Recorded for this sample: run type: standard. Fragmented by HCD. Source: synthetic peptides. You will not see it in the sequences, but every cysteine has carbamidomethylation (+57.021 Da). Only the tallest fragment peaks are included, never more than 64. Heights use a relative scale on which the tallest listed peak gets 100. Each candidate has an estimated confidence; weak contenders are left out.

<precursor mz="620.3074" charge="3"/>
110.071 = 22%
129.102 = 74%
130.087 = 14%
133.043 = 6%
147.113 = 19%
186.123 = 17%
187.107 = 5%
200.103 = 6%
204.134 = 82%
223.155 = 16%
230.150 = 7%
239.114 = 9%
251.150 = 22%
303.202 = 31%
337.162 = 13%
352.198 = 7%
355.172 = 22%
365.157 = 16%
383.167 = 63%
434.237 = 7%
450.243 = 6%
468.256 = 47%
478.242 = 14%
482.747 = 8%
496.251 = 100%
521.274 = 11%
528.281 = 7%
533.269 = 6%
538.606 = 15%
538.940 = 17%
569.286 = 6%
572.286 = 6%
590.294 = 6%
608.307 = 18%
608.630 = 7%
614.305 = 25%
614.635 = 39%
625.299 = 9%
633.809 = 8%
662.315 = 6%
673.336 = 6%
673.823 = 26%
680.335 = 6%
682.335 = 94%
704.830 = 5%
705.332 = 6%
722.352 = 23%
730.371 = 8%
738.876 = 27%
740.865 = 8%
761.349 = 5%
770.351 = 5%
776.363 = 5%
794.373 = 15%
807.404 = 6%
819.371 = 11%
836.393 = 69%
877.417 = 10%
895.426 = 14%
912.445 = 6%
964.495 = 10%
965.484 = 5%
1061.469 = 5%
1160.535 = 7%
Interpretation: SGTHLPSNTKNNSSMVGK [0.99]
Modifications: none
Monoisotopic mass: 1857.9003 Da
Precursor error: +0.0 ppm
Explained intensity: 92%
Precursor neutral mass: 1857.900 Da
Order not fixed by the main ion series: S1-G2, S14-M15
Annotated peaks: 147.113 y1 | 204.134 y2 | 303.202 y3 | 521.274 y5 | 608.307 y6 | 722.352 y7 | 836.393 y8 | 964.495 y9 | 482.747 y9^2 | 533.269 y10^2 | 590.294 y11^2 | 633.809 y12^2 | 682.335 y13^2 | 738.876 y14^2 | 807.404 y15^2 | 538.606 y15^3 | 572.286 y16^3 | 383.167 b4 | 496.251 b5 | 680.335 b7 | 794.373 b8 | 895.426 b9 | 569.286 b11^2 | 129.102 y1-H2O | 130.087 y1-NH3 | 186.123 y2-H2O | 187.107 y2-NH3 | 819.371 y8-NH3 | 625.299 y12-NH3^2 | 673.823 y13-NH3^2 | 730.371 y14-NH3^2 | 365.157 b4-H2O | 478.242 b5-H2O | 776.363 b8-H2O | 877.417 b9-H2O | 704.830 b14-NH3^2 | 770.351 b15-NH3^2 | 355.172 a4 | 468.256 a5 | 614.305 p-H2O^3 | 614.635 p-NH3^3 | 223.155 HL-CO internal | 230.150 TK internal | 239.114 TH internal | 251.150 HL internal | 352.198 THL internal | 528.281 PSNTK internal | 110.071 immonium H | 538.940 y15^3 13C | 705.332 b14-NH3^2 13C